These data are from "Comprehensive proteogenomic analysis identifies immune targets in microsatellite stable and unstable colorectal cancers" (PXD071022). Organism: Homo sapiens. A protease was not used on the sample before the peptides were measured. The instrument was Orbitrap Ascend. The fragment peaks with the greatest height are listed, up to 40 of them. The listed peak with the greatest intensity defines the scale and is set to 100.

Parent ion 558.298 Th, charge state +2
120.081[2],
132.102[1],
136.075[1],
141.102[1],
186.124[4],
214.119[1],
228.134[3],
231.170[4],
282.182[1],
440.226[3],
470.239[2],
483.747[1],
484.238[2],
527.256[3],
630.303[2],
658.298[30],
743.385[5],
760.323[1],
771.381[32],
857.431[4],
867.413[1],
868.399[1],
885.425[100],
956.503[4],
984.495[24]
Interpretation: RPADSMLNVL
Reliability: 99%
Explained intensity: 96% | Bonds covered: 6 of 9 | Observed mass: 1114.581 Da | Residues whose order the peaks leave open: R1-D4
Peak annotations:
| m/z | ion |
|---|---|
| 132.102 | y_1 |
| 186.124 | NV-CO internal |
| 214.119 | NV internal |
| 228.134 | LN internal |
| 231.170 | y_2 |
| 440.226 | b_4 |
| 483.747 | b_9-H2O++ |
| 484.238 | b_9-NH3++ |
| 527.256 | b_5 |
| 630.303 | a_6 |
| 658.298 | b_6 |
| 743.385 | a_7 |
| 771.381 | b_7 |
| 857.431 | a_8 |
| 867.413 | b_8-H2O |
| 868.399 | b_8-NH3 |
| 885.425 | b_8 |
| 956.503 | a_9 |
| 984.495 | b_9 |